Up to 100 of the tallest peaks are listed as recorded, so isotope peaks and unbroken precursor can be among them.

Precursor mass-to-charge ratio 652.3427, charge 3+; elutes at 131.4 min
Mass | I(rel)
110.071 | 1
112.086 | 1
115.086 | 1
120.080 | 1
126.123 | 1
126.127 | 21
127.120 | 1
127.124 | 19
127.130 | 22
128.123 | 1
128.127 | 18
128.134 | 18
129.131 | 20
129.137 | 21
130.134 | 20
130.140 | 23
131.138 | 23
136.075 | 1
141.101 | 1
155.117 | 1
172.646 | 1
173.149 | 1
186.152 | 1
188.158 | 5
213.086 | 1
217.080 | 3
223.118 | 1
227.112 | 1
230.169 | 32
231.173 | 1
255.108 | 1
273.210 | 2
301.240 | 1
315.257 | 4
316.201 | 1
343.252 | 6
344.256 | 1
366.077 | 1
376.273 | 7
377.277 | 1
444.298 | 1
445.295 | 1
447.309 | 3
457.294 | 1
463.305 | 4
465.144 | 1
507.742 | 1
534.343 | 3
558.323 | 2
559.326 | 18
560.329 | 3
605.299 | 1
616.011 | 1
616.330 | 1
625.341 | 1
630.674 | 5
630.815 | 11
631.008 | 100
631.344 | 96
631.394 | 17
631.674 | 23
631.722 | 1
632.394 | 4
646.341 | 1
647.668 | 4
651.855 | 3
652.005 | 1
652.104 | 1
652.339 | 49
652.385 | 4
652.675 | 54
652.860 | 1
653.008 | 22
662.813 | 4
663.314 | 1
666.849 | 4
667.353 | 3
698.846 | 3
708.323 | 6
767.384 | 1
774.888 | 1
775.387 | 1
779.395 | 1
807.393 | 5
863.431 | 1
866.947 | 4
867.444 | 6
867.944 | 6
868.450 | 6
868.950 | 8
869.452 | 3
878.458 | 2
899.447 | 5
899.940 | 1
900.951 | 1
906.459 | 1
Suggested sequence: (+229.16)-LTDC(+45.99)VVM(+15.99)RDPASK(+229.16)
Conf.: high, 99%
Mods: a TMT 6/10/11-plex tag on the N-terminus, methylthio (MMTS) blocking on C4, oxidation on M7 and a TMT 6/10/11-plex tag on K13
Precursor mass error: -1.5 ppm
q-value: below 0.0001
Residues the ladder does not order: M7-R8
Peaks accounted for: imm(R-NH3) at 112.086, reporter ion at 126.123, reporter ion at 126.127, reporter ion at 127.120, reporter ion at 127.124, reporter ion at 127.130, reporter ion at 128.123, reporter ion at 128.127, reporter ion at 128.134, reporter ion at 129.131, reporter ion at 129.137, reporter ion at 130.134, reporter ion at 130.140, reporter ion at 131.138, intact tag at 230.169, intact tag isotope at 231.173, a1 at 315.257, y4++ at 316.201, b1 at 343.252, b1 isotope at 344.256, internal TDC(+45.99) at 366.077, y1 at 376.273, y1 isotope at 377.277, b2 at 444.298, y2-H2O at 445.295, y2 at 463.305, internal TDC(+45.99)V at 465.144, y3 at 534.343, b3 at 559.326, b3 isotope at 560.329, b8++ at 605.299, precursor-CH4SO+++ at 631.008, precursor-CH4SO+++ isotope at 631.344, y4 at 631.394, precursor-CH4SO+++ 2nd isotope at 631.674, y4 isotope at 632.394, precursor-H2O+++ at 646.341, precursor+++ at 652.339, precursor+++ isotope at 652.675, precursor+++ 2nd isotope at 653.008, b9++ at 662.813, b9++ isotope at 663.314, y10-CH4SO++ at 666.849, y10-CH4SO++ isotope at 667.353, y10++ at 698.846, b4 at 708.323, a5 at 779.395, b5 at 807.393, a6 at 878.458, b6 at 906.459

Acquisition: Species in the dataset: Mus musculus and Rattus norvegicus. The sample was digested using trypsin. The mass spectrometer used for acquisition was Q Exactive HF.